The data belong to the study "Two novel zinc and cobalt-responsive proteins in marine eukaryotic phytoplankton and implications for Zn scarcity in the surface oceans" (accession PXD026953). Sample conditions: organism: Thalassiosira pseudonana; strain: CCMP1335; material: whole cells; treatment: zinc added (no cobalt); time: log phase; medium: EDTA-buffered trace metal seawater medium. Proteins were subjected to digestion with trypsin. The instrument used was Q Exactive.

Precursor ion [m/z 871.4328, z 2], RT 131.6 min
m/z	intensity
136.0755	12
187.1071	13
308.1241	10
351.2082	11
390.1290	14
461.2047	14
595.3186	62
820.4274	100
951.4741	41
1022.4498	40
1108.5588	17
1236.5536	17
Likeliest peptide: SVTNFELMPQPPPER
ID confidence: probable
Not ruled out: nothing close
Chemical formula: C77H120N20O24S
Monoisotopic mass: 1740.8505 Da
Precursor mass error: +0.3 ppm
Matched intensity: 61%
Bond coverage: 4 of 14
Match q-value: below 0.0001
Protein match: Glutamate synthase (gltD, B8C4A8)
Precursor neutral mass: 1740.851 Da
Assignments: y7 = 820.4274; y5 = 595.3186; y8 = 951.4741; b2 = 187.1071